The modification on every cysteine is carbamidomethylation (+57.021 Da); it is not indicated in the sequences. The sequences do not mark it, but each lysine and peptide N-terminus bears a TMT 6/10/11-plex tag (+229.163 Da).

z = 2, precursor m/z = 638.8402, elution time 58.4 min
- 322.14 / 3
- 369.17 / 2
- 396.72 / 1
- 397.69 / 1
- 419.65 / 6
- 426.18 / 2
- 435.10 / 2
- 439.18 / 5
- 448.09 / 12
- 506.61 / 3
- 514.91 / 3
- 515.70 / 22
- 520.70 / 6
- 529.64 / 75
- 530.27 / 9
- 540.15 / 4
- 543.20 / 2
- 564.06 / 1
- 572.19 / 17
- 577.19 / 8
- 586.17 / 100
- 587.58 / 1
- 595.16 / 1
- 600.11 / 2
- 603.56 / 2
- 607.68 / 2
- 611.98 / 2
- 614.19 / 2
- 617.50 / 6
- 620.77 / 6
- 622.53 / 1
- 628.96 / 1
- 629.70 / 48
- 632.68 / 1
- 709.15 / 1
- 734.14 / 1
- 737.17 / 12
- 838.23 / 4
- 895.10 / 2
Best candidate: ELAGHTGYLS (near certain, 99%)
Error: -0.3 ppm
Bond coverage: 6 of 9
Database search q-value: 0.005
Species: Mus musculus
Measured neutral mass: 1275.666 Da
Fragment ions: 586.17 b9++ | 529.64 b8++ | 629.70 parent-H2O++ | 572.19 a4 | 737.17 b5 | 448.09 b7++ | 439.18 y4 | 540.15 y5 | 838.23 b6 | 543.20 b3

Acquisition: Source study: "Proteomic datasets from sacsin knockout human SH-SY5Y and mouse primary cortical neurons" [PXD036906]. Taxonomy: Mus musculus. Enzyme: trypsin. Method used for fragmentation: CID. MS2 resolution: low (0.5 m/z tolerance).